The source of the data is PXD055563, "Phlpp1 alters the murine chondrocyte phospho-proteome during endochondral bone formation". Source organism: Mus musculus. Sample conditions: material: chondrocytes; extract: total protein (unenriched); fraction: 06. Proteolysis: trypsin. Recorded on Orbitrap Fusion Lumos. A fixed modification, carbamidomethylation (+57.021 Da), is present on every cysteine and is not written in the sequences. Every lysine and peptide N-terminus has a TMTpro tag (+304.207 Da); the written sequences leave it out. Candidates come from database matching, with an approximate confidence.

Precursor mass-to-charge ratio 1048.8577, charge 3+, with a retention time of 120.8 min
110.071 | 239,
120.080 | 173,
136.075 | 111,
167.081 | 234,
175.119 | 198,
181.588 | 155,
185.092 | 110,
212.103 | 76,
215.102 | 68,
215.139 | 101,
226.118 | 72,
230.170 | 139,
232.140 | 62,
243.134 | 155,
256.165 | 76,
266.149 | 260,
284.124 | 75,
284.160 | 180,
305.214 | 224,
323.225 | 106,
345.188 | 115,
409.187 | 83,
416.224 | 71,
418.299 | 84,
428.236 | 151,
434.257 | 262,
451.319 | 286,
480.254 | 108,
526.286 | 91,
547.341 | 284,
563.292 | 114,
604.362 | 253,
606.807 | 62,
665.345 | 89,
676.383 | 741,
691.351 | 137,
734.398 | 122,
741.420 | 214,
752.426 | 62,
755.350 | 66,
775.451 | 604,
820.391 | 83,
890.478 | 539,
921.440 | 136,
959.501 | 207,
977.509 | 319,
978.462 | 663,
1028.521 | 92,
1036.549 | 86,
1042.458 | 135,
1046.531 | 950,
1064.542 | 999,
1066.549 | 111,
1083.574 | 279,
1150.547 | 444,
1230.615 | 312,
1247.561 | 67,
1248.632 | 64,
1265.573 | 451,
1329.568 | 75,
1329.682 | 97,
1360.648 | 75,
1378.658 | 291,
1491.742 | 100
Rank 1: EIEVDSSPSVLEILDTAGTEQFASM[Oxidation]R
P(correct): 0.99
Could also be: none close
Precursor mass error: +0.3 ppm | Intensity explained: 76% | Bonds covered: 13 of 25 | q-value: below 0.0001 | Precursor neutral mass: 3143.551 Da
Fragment matches: 120.080: imm F, 167.081: int. SP-H2O, 175.119: y1, 185.092: int. SP, 215.102: int. VD, 215.139: int. IE-CO, 243.134: int. IE, 266.149: int. PSV-H2O, 284.160: int. PSV, 305.214: intact tag, 345.188: y3-CH4SO, 409.187: y3, 416.224: y4-CH4SO, 434.257: b1, 526.286: int. PSVLE, 547.341: b2, 563.292: y5-CH4SO, 676.383: b3, 691.351: y6-CH4SO, 755.350: y6, 775.451: b4, 820.391: y7-CH4SO, 890.478: b5, 921.440: y8-CH4SO, 959.501: b6-H2O, 977.509: b6, 978.462: y9-CH4SO, 1036.549: a7, 1042.458: y9, 1046.531: b7-H2O, 1064.542: b7, 1150.547: y11-CH4SO, 1230.615: b9-H2O, 1248.632: b9, 1265.573: y12-CH4SO, 1329.568: y12, 1329.682: b10-H2O, 1378.658: y13-CH4SO, 1491.742: y14-CH4SO